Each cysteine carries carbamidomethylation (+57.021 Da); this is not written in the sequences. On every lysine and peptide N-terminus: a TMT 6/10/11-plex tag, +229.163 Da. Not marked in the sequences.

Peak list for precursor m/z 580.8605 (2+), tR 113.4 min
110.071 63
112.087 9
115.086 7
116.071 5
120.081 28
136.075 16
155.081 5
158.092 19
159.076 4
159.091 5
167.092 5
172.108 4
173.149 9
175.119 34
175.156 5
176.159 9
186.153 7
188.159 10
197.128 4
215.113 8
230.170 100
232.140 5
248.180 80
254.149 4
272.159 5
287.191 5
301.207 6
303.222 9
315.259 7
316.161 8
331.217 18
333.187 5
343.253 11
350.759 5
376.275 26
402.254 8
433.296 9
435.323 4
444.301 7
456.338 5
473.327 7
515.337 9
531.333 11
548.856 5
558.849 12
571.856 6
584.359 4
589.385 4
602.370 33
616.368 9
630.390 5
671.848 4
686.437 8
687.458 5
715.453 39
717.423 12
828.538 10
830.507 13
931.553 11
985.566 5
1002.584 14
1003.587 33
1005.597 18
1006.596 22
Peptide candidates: {"TLSALLTGR": "99%"}
Elemental formula: C48[13C]4H94N13[15N]O15; Error: -5.4 ppm; From protein: Rho guanine nucleotide exchange factor 40 (Arhgef40, Q3UPH7); Position in protein: 1404-1412; Organism: Mus musculus; Observed mass: 1159.706 Da; Residues the ladder does not order: none
Identified fragments:
175.119: y1
232.140: y2
333.187: y3
630.390: y6
717.423: y7
830.507: y8
331.217: b1
444.301: b2
531.333: b3
602.370: b4
715.453: b5
828.538: b6
158.092: y1-17
215.113: y2-17
316.161: y3-17
584.359: b4-18
303.222: a1
687.458: a5
571.856: p-18^2
254.149: internal LSA-18
272.159: internal LSA
112.087: imm(R-17)
230.170: intact tag

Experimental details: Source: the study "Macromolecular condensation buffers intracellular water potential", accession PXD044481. Source species: Mus musculus. Digestion of the proteins employed trypsin. Run on Q Exactive, fragmented with HCD.